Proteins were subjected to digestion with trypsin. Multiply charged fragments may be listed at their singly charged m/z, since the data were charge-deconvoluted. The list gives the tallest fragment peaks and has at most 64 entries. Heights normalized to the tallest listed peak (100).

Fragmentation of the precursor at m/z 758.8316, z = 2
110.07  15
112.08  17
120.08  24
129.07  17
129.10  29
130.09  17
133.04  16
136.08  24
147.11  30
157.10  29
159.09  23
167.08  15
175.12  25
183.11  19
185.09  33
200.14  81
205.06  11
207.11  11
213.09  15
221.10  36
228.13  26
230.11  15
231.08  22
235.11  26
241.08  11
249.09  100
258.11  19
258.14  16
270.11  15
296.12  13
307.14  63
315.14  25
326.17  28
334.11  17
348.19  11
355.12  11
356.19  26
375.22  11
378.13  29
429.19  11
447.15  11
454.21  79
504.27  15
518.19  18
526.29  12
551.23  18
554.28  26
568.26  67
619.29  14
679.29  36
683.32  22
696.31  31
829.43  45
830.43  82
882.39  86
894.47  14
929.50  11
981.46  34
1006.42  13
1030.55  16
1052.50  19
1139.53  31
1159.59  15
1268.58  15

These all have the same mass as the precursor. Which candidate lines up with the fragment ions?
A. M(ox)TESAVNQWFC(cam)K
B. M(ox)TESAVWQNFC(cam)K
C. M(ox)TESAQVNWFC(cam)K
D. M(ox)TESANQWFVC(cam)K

Result: B, M(ox)TESAVWQNFC(cam)K. Ion types: b and y; matched: 10 for A, 12 for B, 9 for C and 8 for D.

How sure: 0.99
Labelled peaks: 147.11 (y1) | 307.14 (y2) | 454.21 (y3) | 568.26 (y4) | 696.31 (y5) | 882.39 (y6) | 981.46 (y7) | 1052.50 (y8) | 1139.53 (y9) | 1268.58 (y10) | 249.09 (b2) | 378.13 (b3) | 129.10 (y1-H2O) | 130.09 (y1-NH3) | 551.23 (y4-NH3) | 679.29 (y5-NH3) | 185.09 (b2-CH4SO) | 231.08 (b2-H2O) | 447.15 (b4-H2O) | 518.19 (b5-H2O) | 221.10 (a2) | 258.14 (internal-SAV) | 315.14 (internal-WQ) | 429.19 (internal-WQN) | 120.08 (imm F) | 133.04 (imm C(cam)) | 159.09 (imm W)